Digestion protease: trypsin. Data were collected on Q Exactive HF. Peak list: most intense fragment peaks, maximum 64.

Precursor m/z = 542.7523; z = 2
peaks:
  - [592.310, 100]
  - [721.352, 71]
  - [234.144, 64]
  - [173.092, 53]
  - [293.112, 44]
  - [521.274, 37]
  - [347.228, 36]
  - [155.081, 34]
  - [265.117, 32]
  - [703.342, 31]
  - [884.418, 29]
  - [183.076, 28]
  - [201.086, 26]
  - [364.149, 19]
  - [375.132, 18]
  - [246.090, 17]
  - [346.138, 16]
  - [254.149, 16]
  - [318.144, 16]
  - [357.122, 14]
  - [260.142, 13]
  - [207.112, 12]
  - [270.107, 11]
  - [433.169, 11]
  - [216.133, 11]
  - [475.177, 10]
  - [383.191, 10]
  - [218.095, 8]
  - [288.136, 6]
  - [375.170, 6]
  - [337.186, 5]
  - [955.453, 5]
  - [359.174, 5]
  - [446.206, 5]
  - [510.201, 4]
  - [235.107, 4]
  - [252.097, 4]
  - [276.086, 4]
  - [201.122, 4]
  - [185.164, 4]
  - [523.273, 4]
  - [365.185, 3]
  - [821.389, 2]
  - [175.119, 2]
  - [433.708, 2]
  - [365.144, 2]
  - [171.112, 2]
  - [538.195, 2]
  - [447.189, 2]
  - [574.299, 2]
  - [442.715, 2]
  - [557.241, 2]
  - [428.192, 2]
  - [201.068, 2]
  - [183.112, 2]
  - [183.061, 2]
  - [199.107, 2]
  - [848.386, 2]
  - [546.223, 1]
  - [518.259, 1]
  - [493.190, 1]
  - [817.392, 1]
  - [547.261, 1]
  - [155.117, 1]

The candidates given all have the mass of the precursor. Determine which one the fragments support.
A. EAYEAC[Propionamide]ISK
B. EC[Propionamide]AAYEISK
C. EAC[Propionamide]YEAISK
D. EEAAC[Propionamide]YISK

A, which is EAYEAC[Propionamide]ISK. The counts of b and y ions that match are 11 for A, 4 for B, 8 for C and 3 for D.

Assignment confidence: 90%
What each peak is:
173.092: a2
183.076: b2-H2O
183.112: int. IS-H2O
201.086: b2
201.122: int. IS
207.112: int. AY-CO
216.133: y2-H2O
218.095: int. AC[Propionamide]-CO
234.144: y2
235.107: int. AY
246.090: int. AC[Propionamide]
260.142: int. C[Propionamide]I-CO
265.117: int. YE-CO
288.136: int. C[Propionamide]I
293.112: int. YE
346.138: b3-H2O
347.228: y3
357.122: int. EAC[Propionamide]-H2O
359.174: int. AC[Propionamide]I
364.149: b3
375.132: int. EAC[Propionamide]
375.170: int. C[Propionamide]IS
433.708: y7-H2O++
442.715: y7++
446.206: int. AC[Propionamide]IS
475.177: b4-H2O
493.190: b4
521.274: y4
538.195: int. YEAC[Propionamide]
546.223: b5-H2O
574.299: y5-H2O
592.310: y5
703.342: y6-H2O
721.352: y6
884.418: y7
955.453: y8